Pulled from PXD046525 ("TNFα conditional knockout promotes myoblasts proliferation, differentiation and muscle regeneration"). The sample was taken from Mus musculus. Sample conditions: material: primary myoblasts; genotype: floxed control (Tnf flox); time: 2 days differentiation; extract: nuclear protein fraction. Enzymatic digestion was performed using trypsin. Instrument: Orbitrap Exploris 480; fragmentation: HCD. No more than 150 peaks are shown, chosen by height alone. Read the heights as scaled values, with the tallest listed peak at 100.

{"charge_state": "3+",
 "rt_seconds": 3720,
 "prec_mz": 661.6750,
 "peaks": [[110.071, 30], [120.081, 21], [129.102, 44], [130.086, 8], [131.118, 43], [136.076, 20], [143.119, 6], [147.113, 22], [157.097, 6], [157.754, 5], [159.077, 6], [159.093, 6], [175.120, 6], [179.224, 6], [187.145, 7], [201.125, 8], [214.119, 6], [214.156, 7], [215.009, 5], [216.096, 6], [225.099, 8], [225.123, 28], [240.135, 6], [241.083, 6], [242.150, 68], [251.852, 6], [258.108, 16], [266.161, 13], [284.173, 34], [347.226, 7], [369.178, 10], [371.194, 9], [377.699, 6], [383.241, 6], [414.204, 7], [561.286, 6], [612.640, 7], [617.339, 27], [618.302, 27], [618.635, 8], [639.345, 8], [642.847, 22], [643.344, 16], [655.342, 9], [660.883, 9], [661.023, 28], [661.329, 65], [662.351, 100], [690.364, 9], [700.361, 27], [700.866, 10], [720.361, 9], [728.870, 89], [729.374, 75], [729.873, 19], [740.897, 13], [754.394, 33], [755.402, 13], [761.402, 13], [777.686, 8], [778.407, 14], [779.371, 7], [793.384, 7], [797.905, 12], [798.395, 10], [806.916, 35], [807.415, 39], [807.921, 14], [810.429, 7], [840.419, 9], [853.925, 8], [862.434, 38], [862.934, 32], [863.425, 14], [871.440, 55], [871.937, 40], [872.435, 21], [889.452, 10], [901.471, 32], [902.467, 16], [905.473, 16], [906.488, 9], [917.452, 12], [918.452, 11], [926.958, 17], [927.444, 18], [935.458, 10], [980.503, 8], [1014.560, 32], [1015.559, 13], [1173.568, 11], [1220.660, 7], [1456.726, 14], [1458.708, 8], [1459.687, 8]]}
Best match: IQEGVGN[+0.9840]GNVLFHSFVHK, probability 98%
Modified residues: deamidation on N7
Calculated mass: 1982.0010 Da
Precursor error: +1.1 ppm
Protein match: Suppressor of SWI4 1 homolog (Ppan, Q91YU8)
Residues: 286-303
Organism: Mus musculus
Observed mass: 1982.003 Da
Order taken from the database: G8-V10, S14-F15
Annotation: y1+ = 147.113, y2+ = 284.173, y3+ = 383.241, y5+ = 617.339, y6+ = 754.394, y6++ = 377.699, y7+ = 901.471, y8+ = 1014.560, y11++ = 642.847, y12++ = 700.361, y13+ = 1456.726, y13++ = 728.870, y14++ = 778.407, y15++ = 806.916, y16++ = 871.440, y17++ = 935.458, b2+ = 242.150, b3+ = 371.194, y1-H2O+ = 129.102, y1-NH3+ = 130.086, y2-H2O+ = 266.161, y13-NH3++ = 720.361, y15-H2O++ = 797.905, y15-NH3++ = 798.395, y16-H2O++ = 862.434, y17-NH3++ = 926.958, b2-NH3+ = 225.123, a2+ = 214.156, int(GV) = 157.097, int(NV) = 214.119, int(HS) = 225.099, int(QE) = 258.108, immonium H = 110.071, immonium F = 120.081, y11++ M+1 = 643.344, y12++ M+1 = 700.866, y13++ M+1 = 729.374, y13++ M+2 = 729.873, y6+ M+1 = 755.402, y15++ M+1 = 807.415, y15++ M+2 = 807.921, y16-H2O++ M+1 = 862.934, y16++ M+1 = 871.937, y16++ M+2 = 872.435, y7+ M+1 = 902.467, y8+ M+1 = 1015.559